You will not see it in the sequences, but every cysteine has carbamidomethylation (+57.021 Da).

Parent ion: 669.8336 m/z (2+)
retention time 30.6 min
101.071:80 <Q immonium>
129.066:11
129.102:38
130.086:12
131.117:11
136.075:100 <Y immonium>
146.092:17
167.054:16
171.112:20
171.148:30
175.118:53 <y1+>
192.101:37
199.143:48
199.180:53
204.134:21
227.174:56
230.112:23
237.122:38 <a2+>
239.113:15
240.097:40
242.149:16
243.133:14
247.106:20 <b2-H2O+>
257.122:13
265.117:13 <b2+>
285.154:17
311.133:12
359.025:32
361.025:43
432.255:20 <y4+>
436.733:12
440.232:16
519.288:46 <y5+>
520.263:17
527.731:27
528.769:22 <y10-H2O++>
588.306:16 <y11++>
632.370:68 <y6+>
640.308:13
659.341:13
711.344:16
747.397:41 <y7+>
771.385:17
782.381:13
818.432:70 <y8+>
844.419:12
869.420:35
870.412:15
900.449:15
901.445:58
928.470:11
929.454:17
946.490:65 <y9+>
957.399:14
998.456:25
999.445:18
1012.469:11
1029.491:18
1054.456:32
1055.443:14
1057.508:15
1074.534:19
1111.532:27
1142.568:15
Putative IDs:
1. YTQQADLSGTVR (confidence 0.99)
Formula: C56H91N17O21; Calculated monoisotopic mass: 1337.6575 Da; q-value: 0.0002; From protein: Teneurin NHL domain-containing protein (NITMOv2_0861, A0A0K2G8J4); Position in protein: 115-126; Species: Nitrospira moscoviensis; Measured neutral mass: 1337.653 Da
Likely also present: ILLESAAAEHGAR/2 at m/z 669.36, with b2+ 227.174, y4+ 440.232, y6+ 640.308, y8+ 782.381, y9+ 869.420, y10+ 998.456

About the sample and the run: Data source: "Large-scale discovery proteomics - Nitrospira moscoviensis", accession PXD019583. The biological material was derived from Nitrospira moscoviensis. Recorded for this sample: run type: fraction series; strain: M-1; genome: NZ_CP011801.1; material: cells; medium: NOB mineral salts medium with nitrite; setting: membrane bioreactor, steady state; extract: soluble protein fraction, high pH reversed-phase fractionated; fraction: high pH fraction 3. Digestion was done with trypsin. Source instrument: Q Exactive.